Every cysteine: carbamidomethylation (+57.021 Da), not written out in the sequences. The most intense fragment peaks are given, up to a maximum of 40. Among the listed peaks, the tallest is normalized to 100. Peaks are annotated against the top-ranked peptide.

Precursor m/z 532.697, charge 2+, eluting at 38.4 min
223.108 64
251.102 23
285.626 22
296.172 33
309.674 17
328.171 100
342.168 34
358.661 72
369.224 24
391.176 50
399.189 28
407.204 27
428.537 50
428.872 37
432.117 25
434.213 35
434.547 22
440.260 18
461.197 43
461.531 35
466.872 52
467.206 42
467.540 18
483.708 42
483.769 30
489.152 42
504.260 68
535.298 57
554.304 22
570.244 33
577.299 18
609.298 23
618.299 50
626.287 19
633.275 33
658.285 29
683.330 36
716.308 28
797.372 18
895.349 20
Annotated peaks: [(369.224, "y3+"), (633.275, "y5+"), (251.102, "b2+"), (432.117, "b3+"), (535.298, "y5-H3PO4+"), (716.308, "y6-H3PO4+"), (358.661, "y6-H3PO4++"), (223.108, "a2+"), (483.708, "parent-H3PO4++")]
Suggested sequence: SYT(ph)PS(ph)PPR
Match confidence: strong
PTMs: phosphorylation on T3 and phosphorylation on S5
Explained intensity: 26%
Bonds covered: 3 of 7

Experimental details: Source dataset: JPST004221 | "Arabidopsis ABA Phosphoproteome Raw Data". Species sampled: Arabidopsis thaliana. Sample details: strain: Col-0; genotype: wild type; material: root; treatment: abscisic acid (ABA); dose: 50 µM; time: 0 min; extract: phosphopeptide enrichment (HAMMOC). The digestion used trypsin. Instrument: Q Exactive, HCD.